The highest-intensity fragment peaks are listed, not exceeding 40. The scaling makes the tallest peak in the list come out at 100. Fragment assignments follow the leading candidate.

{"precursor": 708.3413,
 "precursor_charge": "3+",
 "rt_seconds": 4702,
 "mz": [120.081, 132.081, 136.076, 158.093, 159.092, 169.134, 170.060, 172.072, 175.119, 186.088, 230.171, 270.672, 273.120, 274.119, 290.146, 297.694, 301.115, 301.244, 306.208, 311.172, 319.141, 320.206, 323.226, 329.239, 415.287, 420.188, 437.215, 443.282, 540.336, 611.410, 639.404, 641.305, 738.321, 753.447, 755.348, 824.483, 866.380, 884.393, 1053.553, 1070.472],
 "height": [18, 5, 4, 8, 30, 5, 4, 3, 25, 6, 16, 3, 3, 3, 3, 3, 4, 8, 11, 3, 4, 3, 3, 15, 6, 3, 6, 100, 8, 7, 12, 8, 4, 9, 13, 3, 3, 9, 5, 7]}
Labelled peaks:
| m/z | ion |
|---|---|
| 175.119 | y1 |
| 290.146 | y2 |
| 437.215 | y3 |
| 641.305 | y5 |
| 755.348 | y6 |
| 884.393 | y7 |
| 1070.472 | y8 |
| 329.239 | b1 |
| 443.282 | b2 |
| 540.336 | b3 |
| 639.404 | b4 |
| 753.447 | b5 |
| 824.483 | b6 |
| 1053.553 | b8 |
| 158.093 | y1-NH3 |
| 273.120 | y2-NH3 |
| 420.188 | y3-NH3 |
| 738.321 | y6-NH3 |
| 866.380 | y7-H2O |
| 301.244 | a1 |
| 415.287 | a2 |
| 611.410 | a4 |
| 172.072 | internal NG |
| 186.088 | internal NA |
| 301.115 | internal AND |
| 311.172 | internal NPV |
| 319.141 | internal NGF |
| 120.081 | imm F |
| 159.092 | imm W |
| 230.171 | cleaved tag |
Interpretation: [+229.1629]-VNPVNANDWENGFFDR, 0.99
Elemental formula: C92[13C]4H136N25[15N]O29
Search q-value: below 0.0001

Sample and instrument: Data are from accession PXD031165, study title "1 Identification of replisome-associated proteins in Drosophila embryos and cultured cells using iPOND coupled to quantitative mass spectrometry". Species of origin: Drosophila melanogaster. Sample conditions: extract: iPOND streptavidin pull-down of EdU-labelled nascent chromatin; multiplexed conditions: EdU pulse and thymidine chase replicates. Protein cleavage by trypsin. Fragmentation type: HCD.